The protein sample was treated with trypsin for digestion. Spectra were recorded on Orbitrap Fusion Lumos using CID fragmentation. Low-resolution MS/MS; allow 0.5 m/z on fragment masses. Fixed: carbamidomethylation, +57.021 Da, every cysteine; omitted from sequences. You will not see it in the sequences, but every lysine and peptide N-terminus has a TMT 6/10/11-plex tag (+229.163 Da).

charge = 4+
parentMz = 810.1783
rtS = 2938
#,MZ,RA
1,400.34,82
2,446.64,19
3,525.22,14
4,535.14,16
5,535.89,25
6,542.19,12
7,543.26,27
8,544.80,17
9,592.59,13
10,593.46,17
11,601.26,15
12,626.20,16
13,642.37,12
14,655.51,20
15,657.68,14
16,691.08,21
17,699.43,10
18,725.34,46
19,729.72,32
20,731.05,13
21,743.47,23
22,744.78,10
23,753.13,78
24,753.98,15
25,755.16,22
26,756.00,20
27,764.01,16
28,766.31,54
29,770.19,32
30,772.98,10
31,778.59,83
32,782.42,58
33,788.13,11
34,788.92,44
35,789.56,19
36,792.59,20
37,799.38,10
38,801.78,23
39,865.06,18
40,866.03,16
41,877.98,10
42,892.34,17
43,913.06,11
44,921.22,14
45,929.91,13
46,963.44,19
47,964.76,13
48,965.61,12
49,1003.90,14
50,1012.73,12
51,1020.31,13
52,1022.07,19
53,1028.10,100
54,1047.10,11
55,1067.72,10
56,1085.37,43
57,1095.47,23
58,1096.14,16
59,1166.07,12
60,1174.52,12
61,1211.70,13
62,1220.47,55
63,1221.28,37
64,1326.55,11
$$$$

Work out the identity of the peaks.
400.34 = b3++, 782.42 = b3-NH3, 1220.47 = y19++, 1085.37 = b15++, 1095.47 = y17++, 743.47 = y11++, 691.08 = b8++, 655.51 = b7++, 865.06 = y13++, 525.22 = b5++, 929.91 = y14++, 1326.55 = y21++

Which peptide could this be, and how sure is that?
* KPDYSPYAENESVDDLAQQKPR (confident)

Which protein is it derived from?
U4/U6.U5 tri-snRNP-associated protein 1 isoform X1 (A0A481CZ23), residues 315 to 336; number of other genes with the same peptide: 7.

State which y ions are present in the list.
y11, y13, y14, y17, y19 and y21.